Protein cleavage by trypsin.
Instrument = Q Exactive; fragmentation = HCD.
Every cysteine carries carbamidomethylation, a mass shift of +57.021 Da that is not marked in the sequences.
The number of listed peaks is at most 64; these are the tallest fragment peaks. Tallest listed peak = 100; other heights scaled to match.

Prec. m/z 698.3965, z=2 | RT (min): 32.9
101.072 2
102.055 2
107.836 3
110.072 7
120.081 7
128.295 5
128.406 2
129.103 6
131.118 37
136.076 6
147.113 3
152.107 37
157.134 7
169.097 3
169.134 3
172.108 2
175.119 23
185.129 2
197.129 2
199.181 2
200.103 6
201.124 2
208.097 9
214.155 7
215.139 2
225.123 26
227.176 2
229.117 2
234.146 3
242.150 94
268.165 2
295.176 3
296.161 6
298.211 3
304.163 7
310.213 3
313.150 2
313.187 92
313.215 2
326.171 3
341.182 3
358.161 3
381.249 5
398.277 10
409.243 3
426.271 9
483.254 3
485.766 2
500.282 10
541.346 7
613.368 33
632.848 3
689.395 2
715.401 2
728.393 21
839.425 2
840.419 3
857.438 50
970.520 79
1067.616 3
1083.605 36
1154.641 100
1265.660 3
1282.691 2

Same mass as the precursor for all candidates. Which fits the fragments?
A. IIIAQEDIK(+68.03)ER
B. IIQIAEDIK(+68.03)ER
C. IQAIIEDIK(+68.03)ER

Answer: C

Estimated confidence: 0.99
Fragment annotation:
- 175.119: y1
- 304.163: y2
- 500.282: y3
- 613.368: y4
- 728.393: y5
- 857.438: y6
- 970.520: y7
- 485.766: y7++
- 1083.605: y8
- 1154.641: y9
- 1282.691: y10
- 242.150: b2
- 313.187: b3
- 426.271: b4
- 483.254: y3-NH3
- 839.425: y6-H2O
- 632.848: y10-H2O++
- 225.123: b2-NH3
- 295.176: b3-H2O
- 296.161: b3-NH3
- 409.243: b4-NH3
- 214.155: a2
- 398.277: a4
- 689.395: precursor-H2O++
- 157.134: internal AI-CO
- 172.108: internal QA-CO
- 185.129: internal AI
- 199.181: internal II-CO
- 200.103: internal QA
- 201.124: internal DI-CO
- 227.176: internal II
- 229.117: internal DI
- 298.211: internal AII
- 310.213: internal IK(+68.03)
- 326.171: internal K(+68.03)E
- 358.161: internal IED
- 101.072: imm(Q)
- 102.055: imm(E)